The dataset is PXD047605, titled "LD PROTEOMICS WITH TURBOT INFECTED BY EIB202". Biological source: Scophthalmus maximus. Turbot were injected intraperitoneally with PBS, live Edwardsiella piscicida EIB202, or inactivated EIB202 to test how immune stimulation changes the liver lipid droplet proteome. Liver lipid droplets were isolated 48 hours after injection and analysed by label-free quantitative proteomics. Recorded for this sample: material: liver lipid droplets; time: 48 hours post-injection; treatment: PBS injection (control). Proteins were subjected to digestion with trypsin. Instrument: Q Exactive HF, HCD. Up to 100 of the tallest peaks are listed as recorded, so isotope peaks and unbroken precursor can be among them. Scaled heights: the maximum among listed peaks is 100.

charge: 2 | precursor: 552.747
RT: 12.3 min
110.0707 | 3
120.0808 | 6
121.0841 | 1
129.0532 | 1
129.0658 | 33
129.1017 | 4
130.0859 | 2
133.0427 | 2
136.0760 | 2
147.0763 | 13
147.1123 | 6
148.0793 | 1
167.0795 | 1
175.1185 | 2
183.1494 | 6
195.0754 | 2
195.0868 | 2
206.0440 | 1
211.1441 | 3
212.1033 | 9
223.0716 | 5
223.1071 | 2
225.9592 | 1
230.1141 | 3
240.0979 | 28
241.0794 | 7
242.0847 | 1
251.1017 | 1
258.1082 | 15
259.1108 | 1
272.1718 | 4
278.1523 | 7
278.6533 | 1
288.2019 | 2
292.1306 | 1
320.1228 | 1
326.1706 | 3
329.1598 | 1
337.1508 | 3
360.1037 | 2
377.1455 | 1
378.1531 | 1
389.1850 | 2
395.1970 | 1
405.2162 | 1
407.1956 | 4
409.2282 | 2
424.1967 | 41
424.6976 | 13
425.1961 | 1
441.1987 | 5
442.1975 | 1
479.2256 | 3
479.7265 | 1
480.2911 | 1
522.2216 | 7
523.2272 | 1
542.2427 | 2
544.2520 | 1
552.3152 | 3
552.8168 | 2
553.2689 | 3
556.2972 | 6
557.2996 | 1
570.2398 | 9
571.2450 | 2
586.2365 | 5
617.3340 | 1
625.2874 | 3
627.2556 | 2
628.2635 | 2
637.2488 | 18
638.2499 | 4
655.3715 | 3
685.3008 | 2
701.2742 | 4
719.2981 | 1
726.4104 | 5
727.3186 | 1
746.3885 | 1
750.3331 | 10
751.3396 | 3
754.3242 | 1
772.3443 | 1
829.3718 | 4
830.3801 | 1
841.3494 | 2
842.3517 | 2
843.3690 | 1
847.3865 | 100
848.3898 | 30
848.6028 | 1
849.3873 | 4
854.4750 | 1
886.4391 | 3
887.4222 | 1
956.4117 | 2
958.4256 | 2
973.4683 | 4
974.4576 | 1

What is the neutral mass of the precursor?
Subtract 1.00728 from the m/z and multiply the result by 2: 1103.479 Da.

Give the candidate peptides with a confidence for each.
EQPLDDEMK - 99%

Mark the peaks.
129.10 (y1-H2O), 130.09 (y1-NH3), 147.11 (y1), 183.15 (internal-PL-CO), 211.14 (internal-PL), 230.11 (a2), 240.10 (b2-H2O), 241.08 (b2-NH3), 242.08 (b2-NH3 iso1), 258.11 (b2), 259.11 (b2 iso1), 278.15 (y2), 326.17 (internal-PLD), 337.15 (b3-H2O), 360.10 (internal-DDE), 389.19 (y3-H2O), 407.20 (y3), 424.20 (y7(2+)), 424.70 (y7(2+) iso1), 425.20 (y7(2+) iso2), 441.20 (internal-PLDD), 479.23 (y8-H2O(2+)), 479.73 (y8-H2O(2+) iso1), 522.22 (y4), 523.23 (y4 iso1), 570.24 (internal-PLDDE), 571.25 (internal-PLDDE iso1), 637.25 (y5), 638.25 (y5 iso1), 750.33 (y6), 751.34 (y6 iso1), 829.37 (y7-H2O), 830.38 (y7-H2O iso1), 847.39 (y7), 848.39 (y7 iso1), 849.39 (y7 iso2), 958.43 (y8-NH3)
Apparently also in the isolation window: GHYNNVSC(+57.02)AVFHPR/3 at m/z 553.26, with 175.12 (y1), 195.09 (b2), 272.17 (y2), 409.23 (y3), 556.30 (y4), 586.24 (b5), 655.37 (y5), 685.30 (b6), 886.44 (y7), 973.47 (y8)